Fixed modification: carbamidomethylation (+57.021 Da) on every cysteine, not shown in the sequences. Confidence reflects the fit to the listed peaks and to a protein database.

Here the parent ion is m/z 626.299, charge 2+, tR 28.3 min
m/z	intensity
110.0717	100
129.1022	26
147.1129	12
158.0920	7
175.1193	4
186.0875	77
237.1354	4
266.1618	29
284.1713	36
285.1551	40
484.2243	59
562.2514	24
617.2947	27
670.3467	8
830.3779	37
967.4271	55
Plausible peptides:
1. NAVHCGSIEHK [99%]
Modifications: only the fixed ones; Calculated mass: 1250.5826 Da; Share of listed intensity explained: 95%; Bonds covered: 6 of 10; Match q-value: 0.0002; Stretches of unproven order: N1-A2, G6-E9
Annotated peaks:
m/z 110.0717: immonium H
m/z 186.0875: b2+
m/z 484.2243: y8++
m/z 967.4271: y8+
m/z 285.1551: b3+
m/z 830.3779: y7+
m/z 284.1713: y2+
m/z 266.1618: y2-H2O+
m/z 617.2947: prec-H2O++
m/z 129.1022: y1-H2O+
m/z 147.1129: y1+
m/z 670.3467: y6+
m/z 158.0920: a2+
m/z 237.1354: int. VH

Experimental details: The analysed material came from Pseudomonas putida KT2440. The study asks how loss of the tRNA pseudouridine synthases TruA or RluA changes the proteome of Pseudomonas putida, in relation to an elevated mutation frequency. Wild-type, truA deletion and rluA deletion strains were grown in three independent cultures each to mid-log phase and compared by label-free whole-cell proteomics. The sample: strain: PaW85 (KT2440 isogenic); material: whole cells; genotype: wild type; medium: M9 glucose + casamino acids; time: mid-log phase. Peptides were generated by digestion with trypsin. The experiment used LTQ Orbitrap XL as its mass spectrometer.